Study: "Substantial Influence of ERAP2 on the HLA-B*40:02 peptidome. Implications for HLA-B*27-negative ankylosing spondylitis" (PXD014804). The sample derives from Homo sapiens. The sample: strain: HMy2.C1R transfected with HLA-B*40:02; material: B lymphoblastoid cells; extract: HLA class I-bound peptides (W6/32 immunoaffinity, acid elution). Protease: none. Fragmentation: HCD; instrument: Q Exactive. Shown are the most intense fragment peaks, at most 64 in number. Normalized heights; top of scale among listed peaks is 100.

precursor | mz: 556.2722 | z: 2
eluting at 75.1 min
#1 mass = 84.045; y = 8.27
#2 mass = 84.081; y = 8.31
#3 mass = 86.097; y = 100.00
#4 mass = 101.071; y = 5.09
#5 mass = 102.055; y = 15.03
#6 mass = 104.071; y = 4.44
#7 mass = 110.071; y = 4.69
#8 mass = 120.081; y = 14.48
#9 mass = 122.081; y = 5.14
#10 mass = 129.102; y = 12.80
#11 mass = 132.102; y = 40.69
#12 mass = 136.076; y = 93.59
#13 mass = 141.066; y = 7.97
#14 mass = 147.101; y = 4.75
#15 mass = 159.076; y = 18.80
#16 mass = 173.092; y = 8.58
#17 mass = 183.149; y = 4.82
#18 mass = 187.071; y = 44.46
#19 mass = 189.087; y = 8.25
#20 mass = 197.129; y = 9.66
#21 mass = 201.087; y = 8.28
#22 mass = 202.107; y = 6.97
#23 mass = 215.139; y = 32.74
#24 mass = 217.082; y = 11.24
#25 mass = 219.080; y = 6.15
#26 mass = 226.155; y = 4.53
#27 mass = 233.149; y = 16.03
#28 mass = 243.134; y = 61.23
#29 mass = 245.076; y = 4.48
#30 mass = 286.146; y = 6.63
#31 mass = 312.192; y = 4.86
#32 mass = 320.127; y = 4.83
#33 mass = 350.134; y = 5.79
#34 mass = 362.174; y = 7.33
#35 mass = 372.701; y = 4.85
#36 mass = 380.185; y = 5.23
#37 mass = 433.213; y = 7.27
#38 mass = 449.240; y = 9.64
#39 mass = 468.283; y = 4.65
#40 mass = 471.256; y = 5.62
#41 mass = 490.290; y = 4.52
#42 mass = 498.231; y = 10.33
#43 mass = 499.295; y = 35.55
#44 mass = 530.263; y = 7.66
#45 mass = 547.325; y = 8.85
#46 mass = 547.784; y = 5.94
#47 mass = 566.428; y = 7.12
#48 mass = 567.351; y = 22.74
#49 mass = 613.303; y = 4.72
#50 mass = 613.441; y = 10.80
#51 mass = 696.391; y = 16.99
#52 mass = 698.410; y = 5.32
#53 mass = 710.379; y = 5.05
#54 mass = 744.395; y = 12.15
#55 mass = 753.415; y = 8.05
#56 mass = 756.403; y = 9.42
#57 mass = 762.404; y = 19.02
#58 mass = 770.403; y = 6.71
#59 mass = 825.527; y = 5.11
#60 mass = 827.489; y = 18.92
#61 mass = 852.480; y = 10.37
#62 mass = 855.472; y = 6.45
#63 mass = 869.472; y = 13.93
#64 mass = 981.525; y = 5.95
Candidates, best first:
1. GEYPLTAM[Oxidation]TL (almost certain, 99%)
PTMs: oxidation on M8; Precursor error: +2.8 ppm; Cleavages seen: 5 of 9; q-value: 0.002; Protein: WD repeat-containing protein 74 (WDR74, Q6RFH5); Species: Homo sapiens; Precursor neutral mass: 1110.530 Da; Order not fixed by the main ion series: G1-E2, P4-A7
Ion assignments:
84.045: imm. E-H2O
86.097: imm. L/I
102.055: imm. E
132.102: y1
136.076: imm. Y
159.076: a2
173.092: internal TA
187.071: b2
215.139: y2-H2O
219.080: internal AM[Oxidation]
233.149: y2
312.192: internal PLT
320.127: internal TAM[Oxidation]
350.134: b3
362.174: y3-H2O
380.185: y3
433.213: y4-H2O
530.263: internal PLTAM[Oxidation]
698.410: y7-CH4SO
744.395: y7-H2O
762.404: y7